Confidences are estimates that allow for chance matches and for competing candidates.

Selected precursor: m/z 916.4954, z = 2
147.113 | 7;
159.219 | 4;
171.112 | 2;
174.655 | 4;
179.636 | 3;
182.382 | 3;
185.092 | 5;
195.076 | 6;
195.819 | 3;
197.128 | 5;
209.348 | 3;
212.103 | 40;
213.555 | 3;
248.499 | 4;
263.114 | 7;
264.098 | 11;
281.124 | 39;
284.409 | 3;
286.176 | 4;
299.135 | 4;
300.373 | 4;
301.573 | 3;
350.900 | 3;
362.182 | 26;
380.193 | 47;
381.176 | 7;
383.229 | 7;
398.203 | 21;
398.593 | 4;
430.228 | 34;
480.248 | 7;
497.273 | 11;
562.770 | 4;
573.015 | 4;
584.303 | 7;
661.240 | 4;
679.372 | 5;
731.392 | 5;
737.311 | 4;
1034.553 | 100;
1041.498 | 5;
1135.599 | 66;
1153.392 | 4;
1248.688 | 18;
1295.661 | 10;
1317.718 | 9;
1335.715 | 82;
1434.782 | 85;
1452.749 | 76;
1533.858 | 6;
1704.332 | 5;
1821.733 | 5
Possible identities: {"NPSVVSLTPSTFNELVK": "99%"}
Elemental formula: C82H134N20O27
Theoretical neutral mass: 1830.9727 Da
Mass error: +1.9 ppm
Share of listed intensity explained: 69%
Backbone bonds with an ion: 8 of 16
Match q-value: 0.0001
Protein's organism: Mus musculus
Observed mass: 1830.976 Da
Peak labels: y9 at 1034.553, y13 at 1434.782, y12 at 1335.715, y10 at 1135.599, b4-H2O at 380.193, b2 at 212.103, b3-H2O at 281.124, b4 at 398.203, y11 at 1248.688, b5 at 497.273, b4-NH3 at 381.176, internal PSVV at 383.229, y1 at 147.113, b6 at 584.303, b5-NH3 at 480.248, y14 at 1533.858, b2-NH3 at 195.076, b7-H2O at 679.372, internal PS at 185.092, b3 at 299.135, internal SVV at 286.176

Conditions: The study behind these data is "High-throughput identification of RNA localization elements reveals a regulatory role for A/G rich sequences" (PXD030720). The biological source of the sample is Mus musculus. Sample conditions: material: RNA pull-down eluate from differentiated neuronal cell lysate; extract: desthiobiotinylated RNA affinity purification. The digestion used trypsin. Acquired on Q Exactive HF. Processing: isotope clusters collapsed and converted to charge 1; other peaks left as measured.